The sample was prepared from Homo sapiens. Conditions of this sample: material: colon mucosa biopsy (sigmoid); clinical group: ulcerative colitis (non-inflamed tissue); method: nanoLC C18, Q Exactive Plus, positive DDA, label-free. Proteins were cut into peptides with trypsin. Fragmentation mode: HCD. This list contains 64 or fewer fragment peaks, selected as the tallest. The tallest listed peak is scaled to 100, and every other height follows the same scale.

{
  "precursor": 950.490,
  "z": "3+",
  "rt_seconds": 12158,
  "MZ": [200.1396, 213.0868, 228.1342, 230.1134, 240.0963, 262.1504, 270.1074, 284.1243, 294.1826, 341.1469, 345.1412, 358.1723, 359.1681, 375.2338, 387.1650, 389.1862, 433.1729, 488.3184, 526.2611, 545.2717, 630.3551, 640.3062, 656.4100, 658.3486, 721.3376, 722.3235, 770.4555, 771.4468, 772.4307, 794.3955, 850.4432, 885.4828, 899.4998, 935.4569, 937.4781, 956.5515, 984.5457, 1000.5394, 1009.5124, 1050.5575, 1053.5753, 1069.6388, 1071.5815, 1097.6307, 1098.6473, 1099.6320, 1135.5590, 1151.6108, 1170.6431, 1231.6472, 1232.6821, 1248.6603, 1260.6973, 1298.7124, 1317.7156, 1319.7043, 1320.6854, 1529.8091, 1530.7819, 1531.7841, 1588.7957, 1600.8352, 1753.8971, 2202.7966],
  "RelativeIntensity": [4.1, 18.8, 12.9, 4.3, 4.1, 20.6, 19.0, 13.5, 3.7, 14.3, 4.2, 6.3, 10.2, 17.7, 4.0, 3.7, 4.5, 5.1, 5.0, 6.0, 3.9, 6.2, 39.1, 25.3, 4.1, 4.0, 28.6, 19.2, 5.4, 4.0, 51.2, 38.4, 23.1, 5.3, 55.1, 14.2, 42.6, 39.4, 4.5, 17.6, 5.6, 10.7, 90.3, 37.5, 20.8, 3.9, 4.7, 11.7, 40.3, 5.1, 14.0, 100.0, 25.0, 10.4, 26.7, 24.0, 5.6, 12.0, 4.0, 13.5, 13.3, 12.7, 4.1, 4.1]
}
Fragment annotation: int(LN-CO) = 200.14 | int(PD) = 213.09 | int(LN) = 228.13 | int(GPD) = 270.11 | int(PDA) = 284.12 | int(GPDA) = 341.15 | b3 = 359.17 | int(YGPD) = 433.17 | y4 = 526.26 | b5 = 545.27 | a6 = 630.36 | y5 = 640.31 | b6 = 658.35 | b7 = 771.45 | y7 = 850.44 | b8 = 885.48 | y8 = 937.48 | a9 = 956.55 | b9 = 984.55 | y9 = 1050.56 | a10 = 1069.64 | b10 = 1097.63 | y10 = 1151.61 | y11-NH3 = 1231.65 | y11 = 1248.66 | b11 = 1260.70 | b12 = 1317.72 | y12 = 1319.70 | b14 = 1529.81 | y14 = 1531.78 | y15 = 1588.80 | b15 = 1600.84
Sequences that fit:
* RSDSVILNVLYGPDAPTISPLNTSYR at M+1 (high)
Chemical formula: C126H202N34O41; Cleavages seen: 17 of 25; Protein: Cell adhesion molecule CEACAM5 (CEACAM5, P06731); Order taken from the database: R1-D3, S4-V5, P13-D14, P20-L21, T23-R26